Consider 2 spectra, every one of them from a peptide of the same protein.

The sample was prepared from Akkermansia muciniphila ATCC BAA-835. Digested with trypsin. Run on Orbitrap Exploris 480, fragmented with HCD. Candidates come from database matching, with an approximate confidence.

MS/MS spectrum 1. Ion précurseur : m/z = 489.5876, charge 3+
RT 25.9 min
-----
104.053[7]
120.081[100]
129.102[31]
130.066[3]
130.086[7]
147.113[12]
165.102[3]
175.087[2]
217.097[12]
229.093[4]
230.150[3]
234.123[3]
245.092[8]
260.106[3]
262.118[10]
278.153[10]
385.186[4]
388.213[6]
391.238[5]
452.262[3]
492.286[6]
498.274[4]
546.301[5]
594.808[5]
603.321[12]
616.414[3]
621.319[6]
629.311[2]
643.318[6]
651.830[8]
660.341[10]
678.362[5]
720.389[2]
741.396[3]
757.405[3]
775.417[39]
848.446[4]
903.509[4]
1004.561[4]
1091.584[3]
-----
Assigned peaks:
147.113 y1
278.153 y2
391.238 y3
492.286 y4
678.362 y5
775.417 y6
388.213 y6(2+)
903.509 y7
452.262 y7(2+)
1004.561 y8
1091.584 y9
546.301 y9(2+)
603.321 y10(2+)
660.341 y11(2+)
262.118 b2
129.102 y1-H2O
130.086 y1-NH3
757.405 y6-H2O
594.808 y10-NH3(2+)
245.092 b2-NH3
234.123 a2
229.093 int(NN)
230.150 int(TK)
385.186 int(PWT)
498.274 int(PWTL)
629.311 int(PWTLM)
104.053 imm. M
120.081 imm. F
Proposed peptide: FNNSTKPWTLMK
Reliability: 0.99
Lower-ranked matches: none close
Apparently also in the isolation window: MGAVMFPAR [z=2] - b3 260.106, y5 621.319, y6 720.389, y8 848.446

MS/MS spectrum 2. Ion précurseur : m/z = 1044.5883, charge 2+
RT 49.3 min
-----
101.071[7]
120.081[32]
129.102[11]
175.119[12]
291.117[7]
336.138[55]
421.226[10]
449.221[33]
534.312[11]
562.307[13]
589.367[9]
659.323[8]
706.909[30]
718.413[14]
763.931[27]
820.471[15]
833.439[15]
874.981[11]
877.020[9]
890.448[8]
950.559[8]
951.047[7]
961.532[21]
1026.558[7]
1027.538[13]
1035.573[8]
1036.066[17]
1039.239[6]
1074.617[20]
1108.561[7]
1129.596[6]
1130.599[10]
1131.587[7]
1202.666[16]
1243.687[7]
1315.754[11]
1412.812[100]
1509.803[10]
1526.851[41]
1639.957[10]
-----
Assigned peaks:
175.119 y1
589.367 y5
718.413 y6
833.439 y7
961.532 y8
1074.617 y9
1202.666 y10
1315.754 y11
1412.812 y12
706.909 y12(2+)
1526.851 y13
763.931 y13(2+)
1639.957 y14
820.471 y14(2+)
877.020 y15(2+)
950.559 y16(2+)
336.138 b3
449.221 b4
562.307 b5
659.323 b6-NH3
421.226 a4
534.312 a5
1035.573 parent-H2O(2+)
1036.066 parent-NH3(2+)
101.071 imm. Q
120.081 imm. F
Proposed peptide: GMFLLNPLQLKDELTSIR
Reliability: 0.90
Lower-ranked matches: none close

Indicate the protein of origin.
Alpha/beta hydrolase (Amuc_0194, B2UM89).

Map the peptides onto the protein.
FNNSTKPWTLMK (338-349), GMFLLNPLQLKDELTSIR (443-460).

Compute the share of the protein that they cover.
They cover 30 of 577 residues (5%).